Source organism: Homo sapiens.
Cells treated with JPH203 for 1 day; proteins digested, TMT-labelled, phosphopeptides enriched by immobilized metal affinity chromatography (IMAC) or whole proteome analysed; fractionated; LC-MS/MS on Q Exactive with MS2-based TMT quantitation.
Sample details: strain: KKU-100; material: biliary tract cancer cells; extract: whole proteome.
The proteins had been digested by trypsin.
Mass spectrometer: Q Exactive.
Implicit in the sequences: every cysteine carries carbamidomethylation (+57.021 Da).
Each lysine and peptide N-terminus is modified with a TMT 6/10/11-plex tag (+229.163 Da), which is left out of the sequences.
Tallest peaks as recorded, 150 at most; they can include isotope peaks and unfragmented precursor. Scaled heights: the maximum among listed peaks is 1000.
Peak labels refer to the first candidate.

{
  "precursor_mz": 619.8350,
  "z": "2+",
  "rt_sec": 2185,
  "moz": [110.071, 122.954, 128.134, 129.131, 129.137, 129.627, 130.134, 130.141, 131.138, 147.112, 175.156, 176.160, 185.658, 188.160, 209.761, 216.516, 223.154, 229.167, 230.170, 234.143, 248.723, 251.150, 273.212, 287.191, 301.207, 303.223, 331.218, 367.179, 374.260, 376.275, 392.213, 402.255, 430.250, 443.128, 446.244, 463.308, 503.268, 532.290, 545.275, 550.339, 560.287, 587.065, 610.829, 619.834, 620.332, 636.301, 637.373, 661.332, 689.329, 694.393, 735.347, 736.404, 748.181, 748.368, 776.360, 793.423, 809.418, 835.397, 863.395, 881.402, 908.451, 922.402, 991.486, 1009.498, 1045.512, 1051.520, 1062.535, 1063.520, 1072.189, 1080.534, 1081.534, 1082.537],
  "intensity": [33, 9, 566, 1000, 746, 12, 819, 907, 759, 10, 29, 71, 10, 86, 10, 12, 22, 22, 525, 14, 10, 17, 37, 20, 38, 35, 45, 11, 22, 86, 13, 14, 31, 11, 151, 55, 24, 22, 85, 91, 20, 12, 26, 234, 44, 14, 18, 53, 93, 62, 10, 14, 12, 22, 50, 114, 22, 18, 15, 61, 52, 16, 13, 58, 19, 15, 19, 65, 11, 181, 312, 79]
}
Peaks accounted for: y(1) (376.275), y(2) (463.308), y(3) (550.339), y(5) (736.404), y(6) (793.423), y(7) (908.451), b(1) (331.218), b(2) (446.244), b(3) (503.268), b(4) (560.287), b(5) (689.329), b(6) (776.360), b(7) (863.395), a(1) (303.223), a(4) (532.290), a(5) (661.332), a(6) (748.368), a(7) (835.397), parent-18(2+) (610.829), parent(2+) (619.834), tag ion (230.170), reporter ion (128.134), reporter ion (129.131), reporter ion (129.137), reporter ion (130.134), reporter ion (130.141), reporter ion (131.138), parent(2+) isotope (620.332)
Proposed sequence: TDGGESSK (prob. 99%)
Explained intensity: 80%
Bond coverage: 7 of 7
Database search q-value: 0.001